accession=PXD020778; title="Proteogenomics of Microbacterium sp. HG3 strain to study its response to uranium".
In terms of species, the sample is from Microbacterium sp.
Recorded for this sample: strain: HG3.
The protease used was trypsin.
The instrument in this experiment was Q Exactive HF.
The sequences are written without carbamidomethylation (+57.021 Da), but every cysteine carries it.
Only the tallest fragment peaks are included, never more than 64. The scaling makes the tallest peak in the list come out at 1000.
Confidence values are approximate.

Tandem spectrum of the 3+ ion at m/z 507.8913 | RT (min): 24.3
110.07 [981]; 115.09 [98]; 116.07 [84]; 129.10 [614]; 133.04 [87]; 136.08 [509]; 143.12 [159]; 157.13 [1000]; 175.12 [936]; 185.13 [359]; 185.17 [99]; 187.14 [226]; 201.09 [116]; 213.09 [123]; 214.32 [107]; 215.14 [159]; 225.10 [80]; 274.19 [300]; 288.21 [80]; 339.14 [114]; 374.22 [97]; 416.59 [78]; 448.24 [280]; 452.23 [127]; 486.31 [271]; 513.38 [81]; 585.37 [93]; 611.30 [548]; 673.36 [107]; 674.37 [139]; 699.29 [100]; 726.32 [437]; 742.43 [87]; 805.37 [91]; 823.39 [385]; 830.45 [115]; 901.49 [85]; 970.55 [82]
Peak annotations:
175.12  y1 +R
288.21  y2 +L
448.24  y3 +C
611.30  y4 +Y
726.32  y5 +D
823.39  y6 +P
339.14  b4
452.23  b5 +L
699.29  b7 +CS
805.37  y6-H2O
213.09  internal PD
225.10  internal SH
110.07  H immonium
133.04  C(cam) immonium
136.08  Y immonium
Best hit: GGSHLCSPDYCLR (prob. 0.99)
PTMs: only the fixed ones
Calculated mass: 1520.6500 Da
Intensity explained: 52%
Bonds covered: 8 of 12
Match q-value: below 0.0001
Neutral mass: 1520.652 Da
Stretches of unproven order: G1-H4, C6-S7